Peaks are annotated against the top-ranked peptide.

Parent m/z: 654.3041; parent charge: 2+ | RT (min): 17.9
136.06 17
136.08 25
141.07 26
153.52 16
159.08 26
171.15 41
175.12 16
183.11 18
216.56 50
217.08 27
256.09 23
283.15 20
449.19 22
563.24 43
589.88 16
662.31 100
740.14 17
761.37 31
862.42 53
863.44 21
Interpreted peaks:
* 175.12 = y1 +R
* 449.19 = y3 +NC(+57.02)
* 563.24 = y4 +N
* 662.31 = y5 +V
* 761.37 = y6 +V
* 862.42 = y7 +T
* 159.08 = b2 +GT
* 141.07 = b2-H2O
* 256.09 = b3-H2O
* 217.08 = internal TD
Putative peptide: GTDTATVVNNC(+57.02)R
Conf.: confident, 99%
Modified residues: carbamidomethylation on C11
Monoisotopic mass: 1306.5936 Da
Cleavages seen: 7 of 11
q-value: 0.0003
Protein: Apple domain-containing protein (PROFUN_08073, A0A2P6NKK7)
Residues: 545-556
Observed mass: 1306.594 Da

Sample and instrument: The study's record names Lodderomyces parapsilosis and Planoprotostelium fungivorum. Sample conditions: material: amoeba trophozoite cytoplasmic granules; medium: 2 mM phosphate buffer with Candida parapsilosis as food; extract: 2% acetic acid extract of membrane pellet, 10 kDa concentrated. Cleaved with trypsin. The instrument in this experiment was Q Exactive HF.